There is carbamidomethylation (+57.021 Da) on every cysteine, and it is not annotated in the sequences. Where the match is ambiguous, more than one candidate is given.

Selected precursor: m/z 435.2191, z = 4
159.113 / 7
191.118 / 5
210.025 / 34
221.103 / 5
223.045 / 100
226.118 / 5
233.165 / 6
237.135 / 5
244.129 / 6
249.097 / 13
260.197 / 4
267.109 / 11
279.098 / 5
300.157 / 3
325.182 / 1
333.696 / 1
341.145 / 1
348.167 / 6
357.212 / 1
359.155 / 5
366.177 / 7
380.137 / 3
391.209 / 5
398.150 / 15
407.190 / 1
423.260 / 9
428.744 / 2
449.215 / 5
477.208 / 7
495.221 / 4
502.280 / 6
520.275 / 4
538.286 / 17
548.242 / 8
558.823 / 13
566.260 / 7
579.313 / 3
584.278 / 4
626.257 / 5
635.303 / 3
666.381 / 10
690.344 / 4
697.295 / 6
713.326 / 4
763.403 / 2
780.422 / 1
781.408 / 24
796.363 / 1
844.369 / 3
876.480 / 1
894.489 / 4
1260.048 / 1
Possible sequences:
1. MEHVEAFIN[+0.9840]KDYLK [high]
Mods: deamidation on N9
Chemical formula: C79H120N18O24S
Monoisotopic mass: 1736.8444 Da
Precursor mass error: +1.7 ppm
Cleavages seen: 10 of 13
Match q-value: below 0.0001
Source protein: Alpha-1-antitrypsin homolog (LOC106608112, A0A1S3SAE4)
Residues: 292-305
Protein's organism: Salmo salar
Interpreted peaks: y6 at 781.408 | y4 at 538.286 | b3 at 398.150 | y5 at 666.381 | y3 at 423.260 | internal EHV at 366.177 | b6 at 697.295 | internal EHV-H2O at 348.167 | y6++ at 391.209 | b5 at 626.257 | internal N[+0.9840]KD at 359.155 | internal EHVE at 495.221 | y4-H2O at 520.275 | y2 at 260.197 | y7 at 894.489 | b3-H2O at 380.137 | b7 at 844.369 | internal VEA at 300.157 | y6-H2O at 763.403 | internal KDY at 407.190 | y5-NH3++ at 325.182 | y7-H2O at 876.480 | b13++ at 796.363 | y5++ at 333.696 | internal IN[+0.9840]K at 357.212

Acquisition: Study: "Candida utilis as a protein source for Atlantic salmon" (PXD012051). The sample was prepared from Salmo salar. Sample conditions: material: blood plasma. Peptides were generated by digestion with trypsin. Mass spectrometer used: Q Exactive.